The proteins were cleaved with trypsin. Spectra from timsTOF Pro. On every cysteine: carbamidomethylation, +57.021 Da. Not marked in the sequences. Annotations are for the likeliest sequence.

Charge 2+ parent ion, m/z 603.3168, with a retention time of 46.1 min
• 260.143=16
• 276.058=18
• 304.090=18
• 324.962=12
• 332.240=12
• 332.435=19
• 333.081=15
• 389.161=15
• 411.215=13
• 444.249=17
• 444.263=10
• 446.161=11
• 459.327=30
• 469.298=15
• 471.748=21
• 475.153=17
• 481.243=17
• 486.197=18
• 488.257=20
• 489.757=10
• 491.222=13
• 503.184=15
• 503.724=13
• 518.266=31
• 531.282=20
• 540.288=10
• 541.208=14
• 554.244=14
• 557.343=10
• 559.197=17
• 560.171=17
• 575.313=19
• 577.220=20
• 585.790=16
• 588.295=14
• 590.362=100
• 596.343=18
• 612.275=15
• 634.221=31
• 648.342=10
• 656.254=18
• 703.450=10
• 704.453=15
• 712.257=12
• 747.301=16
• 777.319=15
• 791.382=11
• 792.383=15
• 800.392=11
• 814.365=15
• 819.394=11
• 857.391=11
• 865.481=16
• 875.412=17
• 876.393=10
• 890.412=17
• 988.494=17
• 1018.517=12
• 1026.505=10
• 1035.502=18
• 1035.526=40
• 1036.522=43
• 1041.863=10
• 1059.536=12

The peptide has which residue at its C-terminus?
Lysine, symbol K.

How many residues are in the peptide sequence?
11 residues long.

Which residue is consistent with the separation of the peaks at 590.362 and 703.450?
A residue mass of 113.084, that of leucine or isoleucine (L/I), matches the observed gap of 113.088.

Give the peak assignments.
459.327 -> y4+; 590.362 -> y5+; 703.450 -> y6+; 489.757 -> y8++; 1035.526 -> y9+; 518.266 -> y9++; 503.184 -> b5+; 747.301 -> b7+; 875.412 -> b8+; 988.494 -> b9+; 1059.536 -> b10+; 481.243 -> y8-NH3++; 1018.517 -> y9-NH3+; 857.391 -> b8-H2O+; 444.263 -> internal-MKIA; 1036.522 -> y9+ iso1

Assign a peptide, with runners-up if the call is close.
GLGDCIMKIAK 0.99